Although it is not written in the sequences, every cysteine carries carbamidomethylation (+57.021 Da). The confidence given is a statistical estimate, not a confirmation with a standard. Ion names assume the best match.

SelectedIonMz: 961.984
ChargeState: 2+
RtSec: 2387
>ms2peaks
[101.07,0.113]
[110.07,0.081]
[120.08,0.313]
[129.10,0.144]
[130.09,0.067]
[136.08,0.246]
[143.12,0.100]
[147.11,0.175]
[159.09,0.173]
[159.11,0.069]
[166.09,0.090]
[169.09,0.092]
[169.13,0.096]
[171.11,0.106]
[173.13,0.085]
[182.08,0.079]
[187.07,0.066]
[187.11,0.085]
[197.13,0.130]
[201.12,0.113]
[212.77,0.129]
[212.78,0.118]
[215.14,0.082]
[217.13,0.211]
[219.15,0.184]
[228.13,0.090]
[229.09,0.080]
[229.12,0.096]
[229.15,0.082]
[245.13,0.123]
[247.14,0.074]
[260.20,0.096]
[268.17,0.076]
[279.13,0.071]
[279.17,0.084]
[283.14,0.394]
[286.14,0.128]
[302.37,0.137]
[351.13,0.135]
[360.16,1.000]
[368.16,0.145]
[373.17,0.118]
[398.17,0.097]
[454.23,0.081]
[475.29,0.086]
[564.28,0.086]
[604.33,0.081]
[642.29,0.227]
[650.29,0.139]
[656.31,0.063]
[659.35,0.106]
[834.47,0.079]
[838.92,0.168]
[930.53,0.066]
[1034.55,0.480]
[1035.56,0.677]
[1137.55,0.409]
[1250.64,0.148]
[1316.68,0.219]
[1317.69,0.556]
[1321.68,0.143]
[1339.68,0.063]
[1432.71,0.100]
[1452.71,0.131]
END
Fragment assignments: 147.11 y1 +K, 260.20 y2 +L, 1034.55 y9, 1317.69 y12 +PGQ[Deamidated], 659.35 y12 2+, 1432.71 y13 +D, 838.92 y15 2+ +PF, 247.14 b2 +FV, 129.10 y1-H2O, 130.09 y1-NH3, 219.15 a2, 360.16 int. PFD, 101.07 imm. Q, 120.08 imm. F, 136.08 imm. Y
ID: FVPFDPGQ[Deamidated]PYATDQVLK [uncertain] or FVPFDPGQPYATDQ[Deamidated]VLK [outside chance]
Too few site-determining ions to place the modification firmly.

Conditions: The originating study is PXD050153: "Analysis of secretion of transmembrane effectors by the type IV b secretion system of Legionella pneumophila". The sample analysed here came from Legionella pneumophila. The digest was prepared with trypsin. Measured on Q Exactive (HCD).